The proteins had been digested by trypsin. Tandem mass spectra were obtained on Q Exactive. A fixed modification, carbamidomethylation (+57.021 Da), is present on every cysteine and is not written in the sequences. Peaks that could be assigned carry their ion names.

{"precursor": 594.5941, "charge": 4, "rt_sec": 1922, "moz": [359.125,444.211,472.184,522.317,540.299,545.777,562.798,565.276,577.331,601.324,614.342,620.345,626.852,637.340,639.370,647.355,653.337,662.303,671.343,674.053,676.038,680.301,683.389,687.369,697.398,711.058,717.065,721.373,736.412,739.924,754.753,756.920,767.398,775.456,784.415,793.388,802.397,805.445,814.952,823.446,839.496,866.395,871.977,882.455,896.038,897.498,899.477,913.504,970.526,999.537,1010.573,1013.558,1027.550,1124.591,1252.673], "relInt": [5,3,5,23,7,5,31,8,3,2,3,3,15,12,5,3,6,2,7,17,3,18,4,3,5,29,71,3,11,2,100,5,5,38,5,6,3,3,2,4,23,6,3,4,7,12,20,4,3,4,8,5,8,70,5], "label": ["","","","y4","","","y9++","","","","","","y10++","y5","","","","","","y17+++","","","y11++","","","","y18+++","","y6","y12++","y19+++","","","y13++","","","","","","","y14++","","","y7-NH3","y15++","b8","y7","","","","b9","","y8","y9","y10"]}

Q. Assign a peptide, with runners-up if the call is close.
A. {"ILEDNLKAIIKPQYVDHIPR": "confident, 99%"}

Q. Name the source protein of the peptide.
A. ABC transporter E family member 2 (ABCE2, Q8LPJ4), residues 159 to 178.

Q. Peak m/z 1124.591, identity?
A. The signal at m/z 1124.591 corresponds to y9, namely the last 9 residues (PQYVDHIPR), charge 1+.

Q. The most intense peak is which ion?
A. The peak at m/z 754.753 is y19+++: the last 19 residues (LEDNLKAIIKPQYVDHIPR), charge 3+.